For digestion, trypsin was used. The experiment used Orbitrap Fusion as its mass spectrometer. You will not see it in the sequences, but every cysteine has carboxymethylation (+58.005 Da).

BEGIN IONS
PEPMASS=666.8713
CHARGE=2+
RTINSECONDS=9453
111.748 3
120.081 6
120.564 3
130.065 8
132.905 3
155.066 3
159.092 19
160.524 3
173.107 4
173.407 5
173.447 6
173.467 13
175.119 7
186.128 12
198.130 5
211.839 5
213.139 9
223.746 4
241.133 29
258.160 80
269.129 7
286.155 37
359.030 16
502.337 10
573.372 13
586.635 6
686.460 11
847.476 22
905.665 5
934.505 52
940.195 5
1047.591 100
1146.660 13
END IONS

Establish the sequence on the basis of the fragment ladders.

The 2+ precursor ion, m/z 666.8713, has neutral mass 1331.728 Da.

y series (read from the C-terminus; start 19.018, water plus a proton):
y1 175.119: +156.101 = R
y ion 502.337: +327.218 = a gap (residues unknown)
y ion 573.372: +71.035 = A
y ion 686.460: +113.088 = L/I
y ion 847.476: +161.016 = C(+58.01)
y ion 934.505: +87.029 = S
y ion 1047.591: +113.086 = L/I
y ion 1146.660: +99.069 = V
Beyond the last y ion, up to the whole peptide (MH+): 186.08 = W

That gives WVLSCLA<gap 327.218>R; these steps do not settle the rest. Any L could be I.

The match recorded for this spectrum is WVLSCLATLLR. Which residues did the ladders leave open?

327.218 Da is TLL, whose residues add up to 327.216.
Total: 1331.727 Da calculated, 1331.728 Da from the precursor.

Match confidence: 0.99
Labelled peaks:
y9	1047.591
a2	258.160
y8	934.505
b2	286.155
y7	847.476
imm W	159.092
y5	573.372
y10	1146.660
y6	686.460
y4	502.337
y1	175.119